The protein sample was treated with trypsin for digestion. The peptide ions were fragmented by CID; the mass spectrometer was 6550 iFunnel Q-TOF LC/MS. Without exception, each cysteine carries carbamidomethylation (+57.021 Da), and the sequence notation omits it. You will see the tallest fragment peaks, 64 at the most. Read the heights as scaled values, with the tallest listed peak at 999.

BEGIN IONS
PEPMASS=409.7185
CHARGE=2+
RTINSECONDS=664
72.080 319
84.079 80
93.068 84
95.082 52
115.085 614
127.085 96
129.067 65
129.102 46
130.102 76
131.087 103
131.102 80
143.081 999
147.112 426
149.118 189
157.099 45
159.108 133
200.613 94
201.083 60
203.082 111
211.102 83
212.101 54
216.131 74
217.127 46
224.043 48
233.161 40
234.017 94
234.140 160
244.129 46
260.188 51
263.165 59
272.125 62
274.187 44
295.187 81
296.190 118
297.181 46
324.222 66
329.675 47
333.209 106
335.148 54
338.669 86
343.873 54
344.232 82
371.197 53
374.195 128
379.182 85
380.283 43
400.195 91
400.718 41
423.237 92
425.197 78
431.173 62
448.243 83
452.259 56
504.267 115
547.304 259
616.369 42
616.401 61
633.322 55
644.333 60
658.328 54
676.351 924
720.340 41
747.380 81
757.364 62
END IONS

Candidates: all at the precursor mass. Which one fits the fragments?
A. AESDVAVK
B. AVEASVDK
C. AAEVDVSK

C, AAEVDVSK.

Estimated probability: 99%
Fragment assignments: 143.08 (b2), 676.35 (y6), 115.09 (a2), 147.11 (y1), 72.08 (imm. V), 547.30 (y5), 234.14 (y2), 374.20 (y7^2+), 333.21 (y3), 448.24 (y4), 747.38 (y7), 216.13 (y2-H2O), 272.13 (b3), 658.33 (y6-H2O), 371.20 (b4), 329.68 (y6-H2O^2+), 129.10 (y1-H2O), 244.13 (a3), 400.72 (precursor-H2O^2+)